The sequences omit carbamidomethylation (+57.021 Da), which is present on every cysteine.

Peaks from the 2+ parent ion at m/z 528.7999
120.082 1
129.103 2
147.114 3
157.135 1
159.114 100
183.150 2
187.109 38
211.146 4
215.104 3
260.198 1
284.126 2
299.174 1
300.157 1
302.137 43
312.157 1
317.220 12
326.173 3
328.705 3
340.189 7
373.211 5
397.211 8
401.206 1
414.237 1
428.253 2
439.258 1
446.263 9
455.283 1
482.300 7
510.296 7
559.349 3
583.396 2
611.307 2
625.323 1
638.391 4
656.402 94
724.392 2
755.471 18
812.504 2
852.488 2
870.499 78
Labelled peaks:
y1 +K: 147.114
y2 +L: 260.198
y3 +G: 317.220
y4 +E: 446.263
y5 +L: 559.349
y6 +P: 656.402
y6++: 328.705
y7 +V: 755.471
y8 +D: 870.499
b2 +SV: 187.109
b3 +D: 302.137
b4 +V: 401.206
y1-H2O: 129.103
y4-H2O: 428.253
y6-H2O: 638.391
y8-H2O: 852.488
b3-H2O: 284.126
a2: 159.114
a4: 373.211
int(PL-CO): 183.150
int(PL): 211.146
int(VD): 215.104
int(LEG): 300.157
int(DVP): 312.157
int(PLE): 340.189
int(PLEG): 397.211
int(VPLE): 439.258
int(PLEGL): 510.296
Assignment: SVDVPLEGLK (prob. 99%)
Molecular formula: C47H81N11O16
Theoretical neutral mass: 1055.5863 Da
Precursor error: -1.0 ppm
Explained intensity: 95%
Order taken from the database: S1-V2

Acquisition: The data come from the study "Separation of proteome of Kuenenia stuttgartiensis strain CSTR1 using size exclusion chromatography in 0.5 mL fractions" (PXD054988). The analysed material came from Candidatus Kuenenia stuttgartensis. Sample conditions: run type: fraction series; strain: CSTR1; material: cell extract; extract: size exclusion fraction F3 (0.5 mL); fraction: F3. Protease used: trypsin. Acquisition: HCD on Orbitrap Fusion.